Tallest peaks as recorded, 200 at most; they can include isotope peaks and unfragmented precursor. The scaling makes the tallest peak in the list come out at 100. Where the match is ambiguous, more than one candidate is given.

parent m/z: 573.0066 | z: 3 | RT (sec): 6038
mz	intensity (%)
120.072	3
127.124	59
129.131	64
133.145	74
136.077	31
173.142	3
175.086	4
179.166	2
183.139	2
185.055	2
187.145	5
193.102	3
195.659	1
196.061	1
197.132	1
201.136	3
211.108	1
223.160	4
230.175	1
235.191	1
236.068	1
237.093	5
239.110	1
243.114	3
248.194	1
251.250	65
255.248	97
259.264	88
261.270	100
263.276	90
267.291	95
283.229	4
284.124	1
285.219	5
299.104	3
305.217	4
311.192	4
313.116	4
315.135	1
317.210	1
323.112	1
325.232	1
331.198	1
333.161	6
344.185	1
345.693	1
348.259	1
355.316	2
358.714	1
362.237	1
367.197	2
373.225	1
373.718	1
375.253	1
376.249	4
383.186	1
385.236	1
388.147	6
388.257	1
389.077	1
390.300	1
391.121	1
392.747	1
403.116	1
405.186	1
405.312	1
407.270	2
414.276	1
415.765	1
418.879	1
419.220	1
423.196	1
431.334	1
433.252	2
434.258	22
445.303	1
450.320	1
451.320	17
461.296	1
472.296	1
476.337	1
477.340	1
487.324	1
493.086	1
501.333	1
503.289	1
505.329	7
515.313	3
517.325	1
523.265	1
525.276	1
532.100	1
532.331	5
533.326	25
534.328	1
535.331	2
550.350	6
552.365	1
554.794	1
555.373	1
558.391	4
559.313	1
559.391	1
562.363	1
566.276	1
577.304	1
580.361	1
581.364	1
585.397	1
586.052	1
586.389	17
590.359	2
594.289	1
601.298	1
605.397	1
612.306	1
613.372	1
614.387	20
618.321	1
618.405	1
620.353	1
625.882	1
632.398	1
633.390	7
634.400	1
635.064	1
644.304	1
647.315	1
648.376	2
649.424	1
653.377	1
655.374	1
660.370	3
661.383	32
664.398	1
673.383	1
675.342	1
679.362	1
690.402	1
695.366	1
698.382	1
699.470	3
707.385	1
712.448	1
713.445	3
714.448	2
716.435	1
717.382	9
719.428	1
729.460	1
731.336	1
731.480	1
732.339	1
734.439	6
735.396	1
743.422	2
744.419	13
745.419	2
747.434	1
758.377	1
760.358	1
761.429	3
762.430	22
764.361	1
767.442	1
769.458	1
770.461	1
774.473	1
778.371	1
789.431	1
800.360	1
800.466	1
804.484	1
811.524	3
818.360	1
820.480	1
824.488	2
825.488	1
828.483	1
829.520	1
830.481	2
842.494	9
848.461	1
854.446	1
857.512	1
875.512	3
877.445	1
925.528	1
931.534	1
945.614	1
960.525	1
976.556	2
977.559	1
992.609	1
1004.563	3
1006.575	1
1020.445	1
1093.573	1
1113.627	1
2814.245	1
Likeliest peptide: [TMTpro]-EVQTIEVYK[TMTpro] (very strong)
PTMs: a TMTpro tag on the N-terminus and a TMTpro tag on K9
Matched intensity: 36%
From protein: THO complex subunit 6 homolog (Thoc6, G3I021)
Precursor neutral mass: 1715.998 Da
Explained peaks: tag reporter (133.145), tag reporter (129.131), tag reporter (127.124), b(3)+ (661.383), Imm-Y (136.077), b(2)+ (533.326), b(1)+ (434.258), b(4)+ (762.430), y(2)+ (614.387), y(1)+ (451.320), b(4)-H2O+ (744.419), y(4)+ (842.494), a(3)+ (633.390), a(2)+ (505.329), a(4)+ (734.439), whole tag (305.217), y(3)+ (713.445), b(5)+ (875.512), b(2)-H2O+ (515.313), b(6)+ (1004.563), y(4)-H2O+ (824.488), b(4)-H2O+ iso1 (745.419), y(3)+ iso1 (714.448), b(5)-H2O+ (857.512), b(2)+ iso1 (534.328), y(4)-H2O+ iso1 (825.488)

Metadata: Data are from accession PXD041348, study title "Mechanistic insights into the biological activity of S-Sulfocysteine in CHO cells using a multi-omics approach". Organism(s): Cricetulus griseus. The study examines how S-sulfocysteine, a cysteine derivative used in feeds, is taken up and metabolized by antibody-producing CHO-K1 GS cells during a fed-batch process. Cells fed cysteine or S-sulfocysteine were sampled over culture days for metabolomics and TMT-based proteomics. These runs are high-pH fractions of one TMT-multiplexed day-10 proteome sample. For digestion, trypsin was used. Data were collected on timsTOF Pro.